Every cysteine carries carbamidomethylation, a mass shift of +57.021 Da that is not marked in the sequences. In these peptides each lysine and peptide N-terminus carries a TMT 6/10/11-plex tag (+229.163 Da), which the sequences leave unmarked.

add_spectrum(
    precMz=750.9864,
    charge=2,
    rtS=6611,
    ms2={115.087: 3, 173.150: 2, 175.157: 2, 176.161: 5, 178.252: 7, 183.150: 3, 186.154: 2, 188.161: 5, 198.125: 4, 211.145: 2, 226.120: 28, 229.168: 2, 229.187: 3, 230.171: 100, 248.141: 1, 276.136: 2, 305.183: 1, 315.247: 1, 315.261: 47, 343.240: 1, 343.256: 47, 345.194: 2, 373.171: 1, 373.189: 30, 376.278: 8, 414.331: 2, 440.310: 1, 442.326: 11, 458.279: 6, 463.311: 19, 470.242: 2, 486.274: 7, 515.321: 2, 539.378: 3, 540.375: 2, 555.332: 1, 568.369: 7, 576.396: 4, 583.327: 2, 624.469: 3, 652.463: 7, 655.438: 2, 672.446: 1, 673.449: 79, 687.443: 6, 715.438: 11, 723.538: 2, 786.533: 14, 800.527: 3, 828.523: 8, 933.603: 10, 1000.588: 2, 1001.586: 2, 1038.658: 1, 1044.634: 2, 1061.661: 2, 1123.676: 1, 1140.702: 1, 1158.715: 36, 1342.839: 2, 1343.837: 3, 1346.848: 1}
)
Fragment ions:
m/z 183.150: int. LP-CO
m/z 198.125: int. PQ-CO
m/z 211.145: int. LP
m/z 226.120: int. PQ
m/z 230.171: whole tag
m/z 248.141: int. QF-CO
m/z 276.136: int. QF
m/z 315.261: a1
m/z 343.256: b1
m/z 373.189: int. PQF
m/z 376.278: y1
m/z 440.310: b2
m/z 463.311: y2
m/z 486.274: int. PQFL
m/z 540.375: a3
m/z 568.369: b3
m/z 576.396: y3
m/z 583.327: int. PQFLP
m/z 655.438: y4-H2O
m/z 673.449: y4
m/z 687.443: a4
m/z 715.438: b4
m/z 786.533: y5
m/z 800.527: a5
m/z 828.523: b5
m/z 933.603: y6
m/z 1038.658: b7
m/z 1044.634: y7-NH3
m/z 1061.661: y7
m/z 1140.702: y8-H2O
m/z 1158.715: y8
Best hit: IPQFLPISK
Certainty: 0.99
Other candidates: none found
Molecular formula: C67[13C]8H123N13[15N]2O16
Calculated mass: 1499.9481 Da
Share of listed intensity explained: 85%
Bonds covered: 8 of 8
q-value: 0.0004
From protein: Radical SAM domain protein (Dhaf_3126, B8G088)
Location: 6-14
Species: Desulfitobacterium hafniense

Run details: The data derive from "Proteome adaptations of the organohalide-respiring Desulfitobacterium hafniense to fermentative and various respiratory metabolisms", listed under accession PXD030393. Material from Desulfitobacterium hafniense DCB-2 was analysed. Recorded for this sample: strain: DCB-2; material: cells; extract: OFF-Gel peptide fraction; fraction: 12. The peptides result from digestion with trypsin. Mass spectrometer Orbitrap Fusion Lumos, fragmentation HCD.